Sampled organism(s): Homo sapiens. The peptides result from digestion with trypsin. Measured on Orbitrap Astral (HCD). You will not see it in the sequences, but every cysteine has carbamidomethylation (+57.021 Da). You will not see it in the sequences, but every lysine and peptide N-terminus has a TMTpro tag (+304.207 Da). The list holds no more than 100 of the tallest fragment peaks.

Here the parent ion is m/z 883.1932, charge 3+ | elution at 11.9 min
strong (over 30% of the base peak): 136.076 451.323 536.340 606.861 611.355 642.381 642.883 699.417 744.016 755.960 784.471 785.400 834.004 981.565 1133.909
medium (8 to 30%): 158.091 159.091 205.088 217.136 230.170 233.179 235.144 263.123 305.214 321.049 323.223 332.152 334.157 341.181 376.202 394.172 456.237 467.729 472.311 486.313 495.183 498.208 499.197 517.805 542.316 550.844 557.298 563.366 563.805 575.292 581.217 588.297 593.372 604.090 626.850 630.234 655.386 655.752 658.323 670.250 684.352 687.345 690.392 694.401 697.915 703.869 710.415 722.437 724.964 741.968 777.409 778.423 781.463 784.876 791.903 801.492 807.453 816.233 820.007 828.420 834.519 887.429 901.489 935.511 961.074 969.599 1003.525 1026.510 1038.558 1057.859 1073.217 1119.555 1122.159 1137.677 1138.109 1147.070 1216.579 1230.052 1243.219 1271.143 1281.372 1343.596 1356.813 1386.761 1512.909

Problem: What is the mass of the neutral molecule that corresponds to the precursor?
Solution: The expression (m/z − 1.00728) × 3 evaluates to 2646.558 Da.

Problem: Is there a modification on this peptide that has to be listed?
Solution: None to report.

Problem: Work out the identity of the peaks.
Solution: 451.323: y1, 611.355: y2, 710.415: y3, 781.463: y4, 981.565: y6, 1137.677: y8, 486.313: b3^2, 642.883: b7^2, 699.417: b8^2, 755.960: b9^2, 784.471: b10^2, 834.004: b11^2, 969.599: b14^2, 961.074: b14-NH3^2, 305.214: whole tag

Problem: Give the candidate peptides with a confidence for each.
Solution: SKFGANAILGVSLAVCK [confident]

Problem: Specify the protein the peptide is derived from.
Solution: Gamma-enolase (ENO2, P09104), residues 104 to 120; it is shared, with other genes numbering 2.

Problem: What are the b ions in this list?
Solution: b3, b7, b8, b9, b10, b11 and b14.

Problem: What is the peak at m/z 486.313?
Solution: Peak m/z 486.313 -> b3^2: the first 3 residues (SKF), charge 2+.